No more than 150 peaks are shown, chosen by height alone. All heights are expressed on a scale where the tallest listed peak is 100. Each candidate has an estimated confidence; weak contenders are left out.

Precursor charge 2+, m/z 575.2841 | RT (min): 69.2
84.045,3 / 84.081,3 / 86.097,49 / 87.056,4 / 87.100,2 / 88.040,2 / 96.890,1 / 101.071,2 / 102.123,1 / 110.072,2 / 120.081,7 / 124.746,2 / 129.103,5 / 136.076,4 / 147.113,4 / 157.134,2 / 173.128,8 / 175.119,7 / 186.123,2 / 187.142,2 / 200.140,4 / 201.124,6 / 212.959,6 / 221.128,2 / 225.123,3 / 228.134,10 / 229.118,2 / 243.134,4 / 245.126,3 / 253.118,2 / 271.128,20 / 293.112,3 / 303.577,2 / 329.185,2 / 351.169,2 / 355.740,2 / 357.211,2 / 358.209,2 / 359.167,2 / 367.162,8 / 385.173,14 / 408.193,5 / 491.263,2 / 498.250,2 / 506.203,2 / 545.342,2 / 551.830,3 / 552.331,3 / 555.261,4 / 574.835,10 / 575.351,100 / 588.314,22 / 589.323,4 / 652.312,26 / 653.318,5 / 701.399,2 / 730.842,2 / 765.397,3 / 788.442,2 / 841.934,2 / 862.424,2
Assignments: 147.113 is y1+, 351.169 is y3+, 408.193 is y4+, 555.261 is y5+, 652.312 is y6+, 765.397 is y7+, 271.128 is b2+, 385.173 is b3+, 498.250 is b4+, 129.103 is y1-H2O+, 491.263 is y5-CH4SO+, 588.314 is y6-CH4SO+, 701.399 is y7-CH4SO+, 253.118 is b2-H2O+, 367.162 is b3-H2O+, 243.134 is a2+, 200.140 is int LN-CO, 228.134 is int LN, 506.203 is int PFGGM[Oxidation], 84.045 is Imm-E-H2O, 84.081 is Imm-K-NH3, 86.097 is Imm-L/I, 87.056 is Imm-N, 120.081 is Imm-F, 87.100 is Imm-L/I isotope, 653.318 is y6+ isotope
Plausible peptides:
1. [Formyl]-ELNLPFGGM[Oxidation]K: 80%
2. another sequence or form: 20%

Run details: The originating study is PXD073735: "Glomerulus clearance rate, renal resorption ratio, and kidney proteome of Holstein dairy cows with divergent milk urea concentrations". The biological material was derived from Bos taurus. Experimental condition: strain: German Holstein; material: kidney cortex and medulla; medium: total mixed ration, 15% crude protein. The sample was digested using trypsin. MS instrument: Q Exactive HF.